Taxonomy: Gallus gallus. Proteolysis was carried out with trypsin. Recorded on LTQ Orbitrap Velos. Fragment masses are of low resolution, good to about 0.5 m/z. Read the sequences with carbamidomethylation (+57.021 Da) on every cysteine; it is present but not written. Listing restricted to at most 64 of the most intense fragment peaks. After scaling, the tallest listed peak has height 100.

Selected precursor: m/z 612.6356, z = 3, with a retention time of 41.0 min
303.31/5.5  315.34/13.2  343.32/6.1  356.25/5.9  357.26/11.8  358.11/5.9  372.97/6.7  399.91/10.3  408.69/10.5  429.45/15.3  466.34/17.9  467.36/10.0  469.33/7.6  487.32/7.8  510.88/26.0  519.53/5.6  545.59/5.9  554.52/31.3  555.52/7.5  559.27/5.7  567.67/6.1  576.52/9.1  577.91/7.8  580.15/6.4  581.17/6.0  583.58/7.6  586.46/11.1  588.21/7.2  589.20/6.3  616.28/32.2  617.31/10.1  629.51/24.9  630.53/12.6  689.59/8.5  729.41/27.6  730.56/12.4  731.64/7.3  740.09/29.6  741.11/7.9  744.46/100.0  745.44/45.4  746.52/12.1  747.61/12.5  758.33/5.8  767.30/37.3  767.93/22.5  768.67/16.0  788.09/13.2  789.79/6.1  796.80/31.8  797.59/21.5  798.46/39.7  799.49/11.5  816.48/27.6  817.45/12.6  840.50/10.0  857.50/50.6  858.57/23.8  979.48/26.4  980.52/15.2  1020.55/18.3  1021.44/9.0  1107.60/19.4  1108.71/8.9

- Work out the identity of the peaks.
  744.46 is y5, 857.50 is y6, 745.44 is y5 M+1, 798.46 is b8-18, 767.30 is b13^2, 616.28 is b6, 554.52 is y8^2, 729.41 is b7, 816.48 is b8, 979.48 is b9, 510.88 is y7^2, 629.51 is y4, 858.57 is y6 M+1, 1107.60 is y8, 1020.55 is y7, 466.34 is y3, 429.45 is y6^2, 980.52 is b9 M+1, 315.34 is y4^2 or a3, 817.45 is b8 M+1, 630.53 is y4 M+1, 747.61 is y12^2, 730.56 is b7 M+1, 799.49 is b8-18 M+1, 408.69 is b8^2, 399.91 is b8-18^2, 617.31 is b6 M+1, 840.50 is y14^2 or y6-17, 1021.44 is y7 M+1, 1108.71 is y8 M+1, 487.32 is b5, 469.33 is b5-18, 372.97 is y5^2, 343.32 is b3, 356.25 is b7-18^2, 303.31 is y2

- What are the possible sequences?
    RADGSEISYIDYYKR	0.99